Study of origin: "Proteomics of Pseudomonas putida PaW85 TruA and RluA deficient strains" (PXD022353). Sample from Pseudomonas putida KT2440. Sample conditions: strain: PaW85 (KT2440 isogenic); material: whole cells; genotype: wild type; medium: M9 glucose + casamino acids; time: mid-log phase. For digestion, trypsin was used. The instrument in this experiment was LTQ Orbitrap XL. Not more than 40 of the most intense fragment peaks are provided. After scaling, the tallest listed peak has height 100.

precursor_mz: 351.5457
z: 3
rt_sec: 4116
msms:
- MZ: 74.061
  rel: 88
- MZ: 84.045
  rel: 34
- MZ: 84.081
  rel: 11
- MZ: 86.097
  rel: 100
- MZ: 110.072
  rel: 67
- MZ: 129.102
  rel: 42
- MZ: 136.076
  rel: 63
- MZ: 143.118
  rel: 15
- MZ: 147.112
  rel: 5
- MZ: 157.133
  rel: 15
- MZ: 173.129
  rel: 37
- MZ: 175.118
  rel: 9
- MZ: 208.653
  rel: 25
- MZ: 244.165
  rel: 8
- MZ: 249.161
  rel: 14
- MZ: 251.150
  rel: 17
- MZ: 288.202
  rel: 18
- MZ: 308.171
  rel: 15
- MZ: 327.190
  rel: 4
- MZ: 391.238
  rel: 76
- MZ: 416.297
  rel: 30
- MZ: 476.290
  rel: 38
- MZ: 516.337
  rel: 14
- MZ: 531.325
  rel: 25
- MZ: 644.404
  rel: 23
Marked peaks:
  86.10 L/I immonium
  74.06 y1++
  391.24 y6++
  110.07 H immonium
  129.10 y1-H2O
  476.29 y8++
  416.30 y3
  531.33 y4
  208.65 y3++
  644.40 y5
  251.15 internal-IH
  308.17 internal-GIH
  84.08 K-NH3 immonium
  244.17 a3
  147.11 y1
Proposed sequence: TGIHIDIRK
Match confidence: high, 99%
Molecular formula: C46H81N15O13; Error: +1.4 ppm; Share of listed intensity explained: 72%; Backbone bonds with an ion: 6 of 8; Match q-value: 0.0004; Protein: Iron ABC transporter, periplasmic iron-binding protein (PP_4881, Q88DE5); Location: 56-64; Taxon: Pseudomonas putida; Measured neutral mass: 1051.615 Da